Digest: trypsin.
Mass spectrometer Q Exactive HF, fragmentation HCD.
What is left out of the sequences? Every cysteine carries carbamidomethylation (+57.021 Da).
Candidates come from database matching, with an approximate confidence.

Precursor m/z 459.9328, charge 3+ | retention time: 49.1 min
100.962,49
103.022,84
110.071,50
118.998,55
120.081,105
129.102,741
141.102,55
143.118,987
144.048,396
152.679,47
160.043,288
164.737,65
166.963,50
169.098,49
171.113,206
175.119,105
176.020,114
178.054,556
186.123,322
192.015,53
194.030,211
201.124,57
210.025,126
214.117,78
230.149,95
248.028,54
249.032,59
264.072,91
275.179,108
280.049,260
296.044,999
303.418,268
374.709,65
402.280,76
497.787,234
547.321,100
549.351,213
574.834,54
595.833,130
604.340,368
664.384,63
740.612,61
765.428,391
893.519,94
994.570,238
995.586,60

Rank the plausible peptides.
GLNVTKTDFKVR (near certain, 99%)

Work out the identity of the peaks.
[(175.119, "y1"), (402.280, "y3"), (549.351, "y4"), (275.179, "y4++"), (765.428, "y6"), (893.519, "y7"), (994.570, "y8"), (497.787, "y8++"), (547.321, "y9++"), (604.340, "y10++"), (171.113, "b2"), (595.833, "y10-NH3++"), (143.118, "a2"), (120.081, "F immonium")]

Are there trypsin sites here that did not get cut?
Yes, 2: after K6 and K10.